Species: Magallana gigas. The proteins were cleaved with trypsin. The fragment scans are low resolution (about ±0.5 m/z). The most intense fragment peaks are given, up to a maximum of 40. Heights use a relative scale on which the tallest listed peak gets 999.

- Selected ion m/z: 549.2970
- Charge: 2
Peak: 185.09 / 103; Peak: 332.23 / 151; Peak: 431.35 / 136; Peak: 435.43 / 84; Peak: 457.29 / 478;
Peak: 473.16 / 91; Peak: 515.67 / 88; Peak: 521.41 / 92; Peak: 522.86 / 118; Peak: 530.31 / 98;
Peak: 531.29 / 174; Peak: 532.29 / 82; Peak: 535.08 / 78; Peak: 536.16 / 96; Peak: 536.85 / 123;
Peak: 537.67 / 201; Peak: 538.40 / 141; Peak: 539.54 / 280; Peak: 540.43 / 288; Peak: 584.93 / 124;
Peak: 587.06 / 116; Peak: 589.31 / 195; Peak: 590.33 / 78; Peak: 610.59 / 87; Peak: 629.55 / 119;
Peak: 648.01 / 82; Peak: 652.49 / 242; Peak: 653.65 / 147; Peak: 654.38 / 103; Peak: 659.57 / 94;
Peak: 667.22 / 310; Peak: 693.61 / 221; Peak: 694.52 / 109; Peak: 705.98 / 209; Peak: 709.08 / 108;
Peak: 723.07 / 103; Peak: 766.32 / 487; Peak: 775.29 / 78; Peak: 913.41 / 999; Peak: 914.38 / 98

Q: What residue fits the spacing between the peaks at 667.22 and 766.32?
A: Here the gap is 99.10, a match for valine (V) with its residue mass of 99.07.

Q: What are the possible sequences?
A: ALFVEYVEK
Confidence: confident, 99%

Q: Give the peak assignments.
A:
mz,ion
913.41,y7
766.32,y6
457.29,y7 2+
667.22,y5
540.43,precursor-H2O 2+
332.23,b3
538.40,y4
431.35,b4
185.09,b2
914.38,y7 M+1

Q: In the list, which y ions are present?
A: y4, y5, y6 and y7.

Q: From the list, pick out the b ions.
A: b2, b3 and b4.